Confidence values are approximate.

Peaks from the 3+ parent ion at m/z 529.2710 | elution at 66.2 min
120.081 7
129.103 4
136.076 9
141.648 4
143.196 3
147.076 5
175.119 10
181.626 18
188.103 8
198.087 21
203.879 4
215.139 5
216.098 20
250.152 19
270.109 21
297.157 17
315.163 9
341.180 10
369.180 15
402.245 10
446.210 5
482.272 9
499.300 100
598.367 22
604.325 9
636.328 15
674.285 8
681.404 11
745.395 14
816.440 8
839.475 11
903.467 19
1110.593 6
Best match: NTVPGDVSAM[Oxidation]VPGGIR
Confidence in the match: confident
Molecular formula: C66H112N20O23S | Intensity explained: 79% | Bond coverage: 9 of 15 | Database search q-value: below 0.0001 | Precursor neutral mass: 1584.791 Da
Ions assigned:
y1 175.119
y4 402.245
y5 499.300
y5 2+ 250.152
y6 598.367
y7 745.395
y8 816.440
y9 903.467
y13 2+ 636.328
b2 216.098
b3 315.163
y5-NH3 482.272
y7-CH4SO 681.404
y9-CH4SO 839.475
y12-CH4SO 1110.593
y13-CH4SO 2+ 604.325
b2-H2O 198.087
b3-H2O 297.157
a2 188.103
internal PGD 270.109

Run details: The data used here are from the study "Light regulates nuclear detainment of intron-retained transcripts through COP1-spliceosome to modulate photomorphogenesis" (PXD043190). Origin (species): Arabidopsis thaliana. Conditions of this sample: genotype: DCS1 overexpression (YFP tag); treatment: immunoprecipitation bait DCS1 (YFP tag). The proteins underwent trypsin digestion. Fragmentation was carried out by HCD, with Orbitrap Fusion as the instrument.